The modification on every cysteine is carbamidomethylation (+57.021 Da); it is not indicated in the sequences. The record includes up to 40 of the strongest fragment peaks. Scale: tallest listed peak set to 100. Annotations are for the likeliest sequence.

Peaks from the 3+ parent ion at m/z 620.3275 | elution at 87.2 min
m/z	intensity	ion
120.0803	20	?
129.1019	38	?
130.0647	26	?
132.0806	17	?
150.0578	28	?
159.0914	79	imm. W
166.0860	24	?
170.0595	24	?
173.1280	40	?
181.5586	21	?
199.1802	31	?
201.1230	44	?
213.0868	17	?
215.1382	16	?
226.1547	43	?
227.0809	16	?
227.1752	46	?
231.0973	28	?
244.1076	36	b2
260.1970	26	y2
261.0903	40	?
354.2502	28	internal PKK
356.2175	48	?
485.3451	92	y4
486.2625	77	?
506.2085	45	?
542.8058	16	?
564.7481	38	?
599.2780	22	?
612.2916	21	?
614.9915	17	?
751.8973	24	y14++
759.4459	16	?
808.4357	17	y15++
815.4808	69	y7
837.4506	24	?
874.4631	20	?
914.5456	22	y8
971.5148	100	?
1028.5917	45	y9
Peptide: WGLGGTCVNVGCIPKKL
Match probability: 0.90
PTMs: only the fixed ones
Formula: C82H135N23O22S2
Theoretical neutral mass: 1857.9593 Da
Cleavages seen: 7 of 16
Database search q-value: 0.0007
Order not shown by the fragments: W1-G2, G4-V8, G11-I13, P14-K15, K16-L17

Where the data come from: Origin (species): Homo sapiens. Digestion of the proteins employed chymotrypsin. Fragmentation was carried out by HCD, with Orbitrap Eclipse as the instrument.